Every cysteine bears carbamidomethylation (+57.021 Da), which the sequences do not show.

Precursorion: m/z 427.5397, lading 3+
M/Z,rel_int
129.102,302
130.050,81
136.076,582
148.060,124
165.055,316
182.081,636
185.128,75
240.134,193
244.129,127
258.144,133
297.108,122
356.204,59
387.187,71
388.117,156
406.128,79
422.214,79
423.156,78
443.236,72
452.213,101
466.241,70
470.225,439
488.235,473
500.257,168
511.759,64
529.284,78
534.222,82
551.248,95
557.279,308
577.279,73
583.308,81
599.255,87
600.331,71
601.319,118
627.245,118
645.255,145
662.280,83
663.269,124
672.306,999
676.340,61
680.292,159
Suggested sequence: KEETIEKM[Oxidation]QE
Estimated probability: 0.99
Theoretical neutral mass: 1279.5966 Da
Precursor error: +0.5 ppm
Organism: Homo sapiens
Interpreted peaks: y1-H2O 130.05, y1 148.06, b2-H2O 240.13, b2 258.14, b3 387.19, y3-NH3 406.13, y3 423.16, b4-H2O 470.23, b4 488.24, y4-NH3 534.22, y4 551.25, b5-H2O 583.31, b5 601.32, y5-H2O 662.28, y5-NH3 663.27, y5 680.29

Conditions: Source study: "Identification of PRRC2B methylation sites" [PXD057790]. The sample is from Homo sapiens. Experimental condition: strain: HEK 293T; extract: chymotrypsin digest. Digestion protease: chymotrypsin. Measured on Q Exactive (HCD).